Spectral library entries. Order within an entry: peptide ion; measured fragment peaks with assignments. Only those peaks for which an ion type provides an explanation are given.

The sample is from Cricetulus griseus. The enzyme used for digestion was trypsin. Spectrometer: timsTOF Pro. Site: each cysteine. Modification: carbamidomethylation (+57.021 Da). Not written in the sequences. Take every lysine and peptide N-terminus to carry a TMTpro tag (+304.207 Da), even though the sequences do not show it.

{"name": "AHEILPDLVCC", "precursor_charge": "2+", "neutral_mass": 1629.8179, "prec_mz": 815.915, "mz_values": [110.072, 161.039, 179.049, 185.093, 213.088, 339.079, 376.254, 425.241, 438.149, 513.310, 642.353, 726.894, 727.439, 755.437, 763.312, 840.524, 868.521, 876.395, 1080.604, 1165.687, 1193.682, 1264.764, 1292.766, 1630.831], "intensity_values": [22, 5, 18, 12, 21, 17, 5, 6, 2, 11, 36, 1, 11, 67, 14, 4, 100, 3, 60, 19, 35, 4, 10, 4], "ann": ["immonium H", "y1-H2O", "y1", "PD-CO internal", "PD internal", "y2", "b1", "PDLV internal", "y3", "b2", "b3", "b10++", "a4", "b4", "y6", "a5", "b5", "y7", "b7", "a8", "b8", "a9", "b9", "prec"]}
Estimated confidence: confident, 99%

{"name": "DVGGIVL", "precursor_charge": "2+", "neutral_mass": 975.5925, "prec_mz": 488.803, "mz_values": [420.242, 491.316, 519.310, 576.331, 605.355, 633.351, 718.440, 746.440], "intensity_values": [50, 18, 21, 80, 40, 100, 21, 3], "ann": ["b1", "a2", "b2", "b3", "a4", "b4", "a5", "b5"]}
Estimated confidence: fairly confident, 95%

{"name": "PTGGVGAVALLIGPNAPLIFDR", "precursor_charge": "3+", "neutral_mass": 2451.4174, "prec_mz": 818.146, "mz_values": [120.082, 155.082, 175.120, 212.103, 269.126, 283.142, 397.281, 437.218, 503.306, 550.304, 617.354, 663.385, 688.426, 716.424, 760.435, 773.448, 816.485, 844.486, 860.507, 943.553, 1014.590, 1042.570, 1082.570, 1099.588, 1127.673, 1212.661], "intensity_values": [16, 8, 22, 10, 2, 3, 4, 2, 2, 6, 24, 3, 3, 19, 14, 69, 6, 100, 3, 45, 56, 48, 4, 65, 11, 6], "ann": ["immonium F", "GP internal", "y1", "PN internal", "GPN internal", "PNA internal", "VALL internal", "y3", "b2", "y4", "b4", "y5", "a5", "b5", "y6", "b6", "a7", "b7", "y17-NH3++", "b8", "b9", "y9", "y10-NH3", "y10", "b10", "y11"]}
Estimated confidence: confident, 99%